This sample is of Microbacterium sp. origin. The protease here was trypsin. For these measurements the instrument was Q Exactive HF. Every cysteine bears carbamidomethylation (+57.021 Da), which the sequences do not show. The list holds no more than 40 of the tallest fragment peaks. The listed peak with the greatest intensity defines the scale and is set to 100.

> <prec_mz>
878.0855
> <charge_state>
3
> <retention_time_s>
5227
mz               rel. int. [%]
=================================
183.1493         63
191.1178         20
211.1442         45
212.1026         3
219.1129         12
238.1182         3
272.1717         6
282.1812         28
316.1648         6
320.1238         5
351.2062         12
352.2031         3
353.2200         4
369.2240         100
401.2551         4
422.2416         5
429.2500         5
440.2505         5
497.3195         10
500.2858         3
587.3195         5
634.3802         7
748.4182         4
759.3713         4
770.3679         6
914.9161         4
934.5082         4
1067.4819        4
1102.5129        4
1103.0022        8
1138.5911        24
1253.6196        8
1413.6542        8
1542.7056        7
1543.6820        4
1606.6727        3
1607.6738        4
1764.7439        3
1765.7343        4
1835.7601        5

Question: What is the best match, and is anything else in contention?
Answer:
- FAPLASAFGDIECN[+0.9840]GFWNHKPPR (prob. 99%)

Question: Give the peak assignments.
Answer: PL-CO internal (183.1493), a2 (191.1178), PL internal (211.1442), b2 (219.1129), y2 (272.1717), APL internal (282.1812), b3 (316.1648), FGD internal (320.1238), y3-NH3 (352.2031), APLA internal (353.2200), y3 (369.2240), a4 (401.2551), b4 (429.2500), PLASA internal (440.2505), y4 (497.3195), b5 (500.2858), b6 (587.3195), y5 (634.3802), y6 (748.4182), y7 (934.5082), y19(2+) (1102.5129), y9 (1138.5911), y10 (1253.6196), y11 (1413.6542), y12 (1542.7056)